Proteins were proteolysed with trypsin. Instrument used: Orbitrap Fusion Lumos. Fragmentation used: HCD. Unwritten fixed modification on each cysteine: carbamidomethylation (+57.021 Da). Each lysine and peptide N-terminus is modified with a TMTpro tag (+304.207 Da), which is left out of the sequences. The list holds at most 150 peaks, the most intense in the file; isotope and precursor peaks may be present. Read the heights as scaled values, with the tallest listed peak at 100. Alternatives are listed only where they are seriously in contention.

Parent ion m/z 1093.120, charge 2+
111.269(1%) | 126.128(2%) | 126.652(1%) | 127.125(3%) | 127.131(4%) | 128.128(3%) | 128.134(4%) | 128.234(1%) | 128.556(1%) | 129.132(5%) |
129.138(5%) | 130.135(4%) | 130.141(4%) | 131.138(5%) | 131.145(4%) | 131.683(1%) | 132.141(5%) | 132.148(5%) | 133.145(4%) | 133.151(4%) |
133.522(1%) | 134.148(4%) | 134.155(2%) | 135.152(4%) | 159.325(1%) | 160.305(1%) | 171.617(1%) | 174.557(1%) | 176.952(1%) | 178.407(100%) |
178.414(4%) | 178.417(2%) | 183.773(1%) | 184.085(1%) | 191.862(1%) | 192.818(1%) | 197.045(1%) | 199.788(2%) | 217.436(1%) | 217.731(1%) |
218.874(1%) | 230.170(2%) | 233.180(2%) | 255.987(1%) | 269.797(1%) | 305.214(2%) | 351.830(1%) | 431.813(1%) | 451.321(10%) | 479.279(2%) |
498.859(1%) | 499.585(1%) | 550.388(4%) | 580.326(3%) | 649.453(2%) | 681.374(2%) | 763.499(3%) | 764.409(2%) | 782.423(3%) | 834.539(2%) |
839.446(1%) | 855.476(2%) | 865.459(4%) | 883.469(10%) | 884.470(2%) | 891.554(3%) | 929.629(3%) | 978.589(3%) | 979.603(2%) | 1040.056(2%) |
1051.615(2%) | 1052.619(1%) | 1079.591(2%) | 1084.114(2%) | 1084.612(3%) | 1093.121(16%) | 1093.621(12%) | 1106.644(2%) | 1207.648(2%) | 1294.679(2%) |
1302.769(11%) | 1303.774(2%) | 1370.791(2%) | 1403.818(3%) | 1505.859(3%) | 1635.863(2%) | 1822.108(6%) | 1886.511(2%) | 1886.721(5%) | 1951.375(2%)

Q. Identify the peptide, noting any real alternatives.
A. SSTTTTPVQSGANVVK (prob. 0.99)

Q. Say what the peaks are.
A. 451.321 = y1+, 550.388 = y2+, 649.453 = y3+, 763.499 = y4+, 834.539 = y5+, 891.554 = y6+, 978.589 = y7+, 1106.644 = y8+, 1302.769 = y10+, 1403.818 = y11+, 479.279 = b2+, 580.326 = b3+, 681.374 = b4+, 782.423 = b5+, 883.469 = b6+, 1079.591 = b8+, 1207.648 = b9+, 1294.679 = b10+, 1635.863 = b14+, 764.409 = b5-H2O+, 865.459 = b6-H2O+, 855.476 = a6+, 1084.114 = p-H2O++, 1084.612 = p-NH3++, 1093.121 = p++, 305.214 = cleaved tag, 126.128 = reporter, 127.125 = reporter, 127.131 = reporter, 128.128 = reporter, 128.134 = reporter, 129.132 = reporter, 129.138 = reporter, 130.135 = reporter, 130.141 = reporter, 131.138 = reporter, 131.145 = reporter, 132.141 = reporter, 132.148 = reporter, 133.145 = reporter, 133.151 = reporter, 134.148 = reporter, 134.155 = reporter, 135.152 = reporter, 884.470 = b6+ isotope, 1093.621 = p++ isotope, 1303.774 = y10+ isotope

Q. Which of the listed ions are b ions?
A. b2, b3, b4, b5, b6, b8, b9, b10 and b14.

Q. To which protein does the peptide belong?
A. Transcription factor Sp2 (SP2, Q02086), residues 187 to 202.